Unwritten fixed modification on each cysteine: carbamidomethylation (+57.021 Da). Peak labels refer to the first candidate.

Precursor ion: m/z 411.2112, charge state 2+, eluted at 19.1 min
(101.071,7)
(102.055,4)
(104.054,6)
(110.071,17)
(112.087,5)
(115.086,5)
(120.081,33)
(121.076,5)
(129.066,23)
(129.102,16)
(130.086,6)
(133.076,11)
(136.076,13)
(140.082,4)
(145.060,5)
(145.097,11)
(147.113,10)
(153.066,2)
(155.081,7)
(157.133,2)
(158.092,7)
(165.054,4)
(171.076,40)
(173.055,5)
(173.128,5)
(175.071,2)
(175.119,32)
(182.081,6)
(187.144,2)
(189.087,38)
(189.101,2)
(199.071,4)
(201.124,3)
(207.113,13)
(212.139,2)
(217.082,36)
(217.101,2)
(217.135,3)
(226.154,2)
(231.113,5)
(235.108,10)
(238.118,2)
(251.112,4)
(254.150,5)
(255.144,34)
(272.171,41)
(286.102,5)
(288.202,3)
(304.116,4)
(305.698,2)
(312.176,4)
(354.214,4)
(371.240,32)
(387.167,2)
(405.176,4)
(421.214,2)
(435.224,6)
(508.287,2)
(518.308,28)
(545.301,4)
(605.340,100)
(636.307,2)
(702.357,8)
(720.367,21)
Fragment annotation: y1 at 175.12, y2 at 272.17, y3 at 371.24, y4 at 518.31, y5 at 605.34, y6 at 720.37, b2 at 217.08, b3 at 304.12, y1-NH3 at 158.09, y2-NH3 at 255.14, y3-NH3 at 354.21, y6-H2O at 702.36, b2-H2O at 199.07, b3-H2O at 286.10, a2 at 189.09, internal SF-CO at 207.11, internal SF at 235.11, imm(R-NH3) at 112.09, imm(F) at 120.08
Matches: {"TDSFVPR": "99%"}
Formula: C36H56N10O12
Monoisotopic mass: 820.4079 Da
Bonds covered: 6 of 6
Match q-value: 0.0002
Protein: Inositol 1,4,5-trisphosphate-gated calcium channel ITPR3 (ITPR3, Q14573)
Position in protein: 377-383
Taxon: Homo sapiens
Order not shown by the fragments: none

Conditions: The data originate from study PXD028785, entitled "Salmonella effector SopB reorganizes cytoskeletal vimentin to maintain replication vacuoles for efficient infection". Taxon: Homo sapiens. The sample: material: cell lysate; extract: anti-vimentin immunoprecipitation. Digestion: trypsin. How were the spectra acquired? On Q Exactive HF, using HCD.